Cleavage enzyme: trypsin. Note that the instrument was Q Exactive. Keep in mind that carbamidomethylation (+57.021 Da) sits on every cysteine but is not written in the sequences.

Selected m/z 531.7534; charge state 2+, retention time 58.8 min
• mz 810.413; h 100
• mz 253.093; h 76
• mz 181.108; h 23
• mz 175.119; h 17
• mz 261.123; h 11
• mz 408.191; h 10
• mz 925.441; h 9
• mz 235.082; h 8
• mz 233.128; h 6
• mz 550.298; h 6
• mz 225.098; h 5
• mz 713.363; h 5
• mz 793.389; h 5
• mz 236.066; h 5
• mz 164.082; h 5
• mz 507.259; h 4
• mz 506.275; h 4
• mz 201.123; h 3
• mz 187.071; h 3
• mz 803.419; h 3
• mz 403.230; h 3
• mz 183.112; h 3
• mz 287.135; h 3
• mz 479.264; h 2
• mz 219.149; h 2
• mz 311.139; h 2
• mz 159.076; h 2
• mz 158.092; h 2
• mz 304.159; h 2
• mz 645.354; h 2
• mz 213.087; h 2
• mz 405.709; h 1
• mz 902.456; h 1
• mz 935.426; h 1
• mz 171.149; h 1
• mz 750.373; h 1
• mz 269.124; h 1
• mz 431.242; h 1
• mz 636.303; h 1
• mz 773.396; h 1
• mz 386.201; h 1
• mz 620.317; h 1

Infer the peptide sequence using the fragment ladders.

With a charge of 2+, the precursor at m/z 531.7534 amounts to 1061.492 Da as a neutral molecule.

Reading from the C-terminal end, the y series starts at water plus a proton (19.018):
y1 175.119: +156.101 = R
y2 304.159: +129.040 = E
y3 403.230: +99.071 = V
y4 550.298: +147.068 = F
y5 713.363: +163.065 = Y
y6 810.413: +97.050 = P
y7 925.441: +115.028 = D
From the last y ion to the intact peptide (MH+): 137.06 = H

Record: peptide HDPYFVER, matched; mass 1061.493 Da, calculated.

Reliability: firm, 99%
Peaks accounted for:
  175.119 y1
  304.159 y2
  403.230 y3
  550.298 y4
  713.363 y5
  810.413 y6
  405.709 y6++
  925.441 y7
  253.093 b2
  158.092 y1-NH3
  287.135 y2-NH3
  386.201 y3-NH3
  793.389 y6-NH3
  235.082 b2-H2O
  225.098 a2
  213.087 int DP
  233.128 int PY-CO
  261.123 int PY
  311.139 int YF
  408.191 int PYF
  507.259 int PYFV
  636.303 int PYFVE